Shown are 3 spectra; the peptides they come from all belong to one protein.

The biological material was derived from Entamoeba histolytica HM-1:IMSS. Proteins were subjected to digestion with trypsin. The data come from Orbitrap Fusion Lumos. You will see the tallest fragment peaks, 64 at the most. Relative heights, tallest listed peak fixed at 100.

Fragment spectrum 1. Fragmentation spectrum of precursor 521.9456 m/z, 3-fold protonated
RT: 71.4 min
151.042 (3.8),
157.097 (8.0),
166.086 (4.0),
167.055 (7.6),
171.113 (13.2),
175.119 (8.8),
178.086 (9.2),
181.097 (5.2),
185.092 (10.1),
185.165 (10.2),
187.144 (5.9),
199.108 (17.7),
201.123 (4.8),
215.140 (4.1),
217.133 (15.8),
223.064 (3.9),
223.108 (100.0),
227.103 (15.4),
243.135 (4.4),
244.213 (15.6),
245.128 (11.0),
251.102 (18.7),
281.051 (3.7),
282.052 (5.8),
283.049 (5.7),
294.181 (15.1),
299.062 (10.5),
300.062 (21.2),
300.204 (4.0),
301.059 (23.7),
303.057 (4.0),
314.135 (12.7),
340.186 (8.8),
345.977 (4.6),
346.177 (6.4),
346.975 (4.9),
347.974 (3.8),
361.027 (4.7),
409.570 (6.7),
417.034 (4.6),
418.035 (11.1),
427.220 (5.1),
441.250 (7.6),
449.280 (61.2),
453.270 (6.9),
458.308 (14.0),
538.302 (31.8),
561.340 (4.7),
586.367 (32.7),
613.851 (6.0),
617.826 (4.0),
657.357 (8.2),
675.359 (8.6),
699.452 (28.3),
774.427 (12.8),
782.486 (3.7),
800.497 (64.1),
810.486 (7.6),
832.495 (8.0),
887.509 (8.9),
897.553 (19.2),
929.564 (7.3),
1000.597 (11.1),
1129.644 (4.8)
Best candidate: SYSPELIVHPFFK (confidence 99%)
Fragment matches:
y2: 294.181
y3: 441.250
y4: 538.302
y5: 675.359
y6: 774.427
y7: 887.509
y8: 1000.597
y9: 1129.644
y10++: 613.851
y10+++: 409.570
b2: 251.102
a2: 223.108
int(SPE): 314.135
int(PEL): 340.186
int(SPEL): 427.220
int(PELI): 453.270
Likely co-fragmented peptide: FPTIQGLIR, 2+, precursor 522.81. Ions: y1 175.119, b2 245.128, b3 346.177, y4 458.308, y5 586.367, y6 699.452, y7 800.497, y8 897.553

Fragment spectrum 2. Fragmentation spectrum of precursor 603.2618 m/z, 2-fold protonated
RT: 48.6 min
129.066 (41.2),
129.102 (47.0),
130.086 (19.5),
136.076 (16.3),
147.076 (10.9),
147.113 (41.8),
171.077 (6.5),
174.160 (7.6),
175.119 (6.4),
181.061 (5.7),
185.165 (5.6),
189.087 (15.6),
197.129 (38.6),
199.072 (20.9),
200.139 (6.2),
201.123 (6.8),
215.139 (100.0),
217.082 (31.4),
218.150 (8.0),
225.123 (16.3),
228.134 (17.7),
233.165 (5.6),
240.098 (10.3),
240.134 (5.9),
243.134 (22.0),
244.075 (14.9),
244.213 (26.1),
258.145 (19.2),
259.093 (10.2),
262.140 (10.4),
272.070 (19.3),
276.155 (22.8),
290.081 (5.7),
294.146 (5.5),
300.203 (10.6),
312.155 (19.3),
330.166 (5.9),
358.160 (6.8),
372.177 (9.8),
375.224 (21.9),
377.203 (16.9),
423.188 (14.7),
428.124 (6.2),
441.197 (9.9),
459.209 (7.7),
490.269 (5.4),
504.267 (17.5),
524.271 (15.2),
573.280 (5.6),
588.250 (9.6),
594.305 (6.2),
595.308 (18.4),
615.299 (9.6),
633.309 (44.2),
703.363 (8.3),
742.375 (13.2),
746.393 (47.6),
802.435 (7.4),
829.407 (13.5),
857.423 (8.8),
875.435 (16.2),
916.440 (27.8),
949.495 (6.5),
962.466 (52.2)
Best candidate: EC(cam)SSFAFTEK (confidence 99%)
Fragment matches:
y1: 147.113
y2: 276.155
y3: 377.203
y4: 524.271
y5: 595.308
y6: 742.375
y7: 829.407
y8: 916.440
b2: 290.081
y1-H2O: 129.102
y1-NH3: 130.086
y2-H2O: 258.145
b2-H2O: 272.070
Likely co-fragmented peptide: ELSEIEEVEK, 2+, precursor 602.80. Ions: b2 243.134, b3 330.166, y3 375.224, b4 459.209, y4 504.267, y5 633.309, y6 746.393, y7 875.435, y8 962.466

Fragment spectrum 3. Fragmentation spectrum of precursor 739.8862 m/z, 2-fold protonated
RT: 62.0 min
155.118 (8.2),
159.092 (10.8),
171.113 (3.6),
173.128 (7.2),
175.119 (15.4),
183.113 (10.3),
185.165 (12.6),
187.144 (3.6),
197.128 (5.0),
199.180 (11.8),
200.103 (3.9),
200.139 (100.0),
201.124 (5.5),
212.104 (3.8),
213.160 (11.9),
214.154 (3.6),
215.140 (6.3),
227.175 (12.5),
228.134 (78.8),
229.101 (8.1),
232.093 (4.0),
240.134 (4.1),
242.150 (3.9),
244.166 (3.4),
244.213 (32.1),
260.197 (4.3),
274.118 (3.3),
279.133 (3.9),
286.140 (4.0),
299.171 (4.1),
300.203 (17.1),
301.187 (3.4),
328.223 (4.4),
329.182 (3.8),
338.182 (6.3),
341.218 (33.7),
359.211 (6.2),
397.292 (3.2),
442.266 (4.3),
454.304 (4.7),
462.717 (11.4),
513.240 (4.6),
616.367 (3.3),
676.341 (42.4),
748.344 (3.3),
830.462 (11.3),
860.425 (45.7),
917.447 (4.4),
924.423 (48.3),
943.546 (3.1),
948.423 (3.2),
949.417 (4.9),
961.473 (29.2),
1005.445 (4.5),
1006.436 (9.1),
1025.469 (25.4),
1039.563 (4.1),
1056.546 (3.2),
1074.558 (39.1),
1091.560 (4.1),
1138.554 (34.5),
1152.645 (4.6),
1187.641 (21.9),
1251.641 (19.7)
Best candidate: NIILTPNVM(ox)EYR (confidence 99%)
Fragment matches:
y1: 175.119
y2: 338.182
y7: 924.423
y7++: 462.717
y8: 1025.469
y8++: 513.240
y9: 1138.554
y10: 1251.641
b2: 228.134
b3: 341.218
b4: 454.304
y7-CH4SO: 860.425
y8-CH4SO: 961.473
y9-CH4SO: 1074.558
y10-CH4SO: 1187.641
a2: 200.139
int(LT-CO): 187.144
int(LT-H2O): 197.128
int(II-CO): 199.180
int(PN): 212.104
int(LT): 215.140
int(II): 227.175
int(ILT): 328.223

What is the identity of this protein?
ATP-dependent (S)-NAD(P)H-hydrate dehydratase (EHI_194450, C4LZV8).

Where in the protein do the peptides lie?
SYSPELIVHPFFK (72-84), NIILTPNVMEYR (154-165), ECSSFAFTEK (260-269).

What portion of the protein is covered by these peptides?
Residue count: 35 covered of 300 total (12%).